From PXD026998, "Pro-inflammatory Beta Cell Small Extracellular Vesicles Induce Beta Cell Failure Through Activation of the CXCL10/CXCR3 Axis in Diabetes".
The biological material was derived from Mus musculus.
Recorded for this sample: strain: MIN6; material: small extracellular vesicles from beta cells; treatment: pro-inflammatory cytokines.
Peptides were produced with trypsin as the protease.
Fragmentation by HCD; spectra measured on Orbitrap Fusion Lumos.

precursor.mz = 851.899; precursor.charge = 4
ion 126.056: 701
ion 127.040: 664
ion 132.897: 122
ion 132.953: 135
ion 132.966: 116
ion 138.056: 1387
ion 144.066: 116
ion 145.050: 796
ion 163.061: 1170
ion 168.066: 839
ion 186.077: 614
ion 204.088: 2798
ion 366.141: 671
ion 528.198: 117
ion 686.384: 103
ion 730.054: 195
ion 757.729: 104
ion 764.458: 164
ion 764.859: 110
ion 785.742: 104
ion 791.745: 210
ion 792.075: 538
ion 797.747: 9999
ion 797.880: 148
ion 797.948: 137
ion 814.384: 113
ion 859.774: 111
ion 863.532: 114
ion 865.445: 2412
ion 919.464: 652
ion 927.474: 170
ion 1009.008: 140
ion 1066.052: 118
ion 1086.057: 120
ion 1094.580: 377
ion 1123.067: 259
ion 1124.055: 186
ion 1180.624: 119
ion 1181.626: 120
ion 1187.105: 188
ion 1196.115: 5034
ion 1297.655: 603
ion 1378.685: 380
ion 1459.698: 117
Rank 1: no peptide assigned
Neutral mass: 3403.567 Da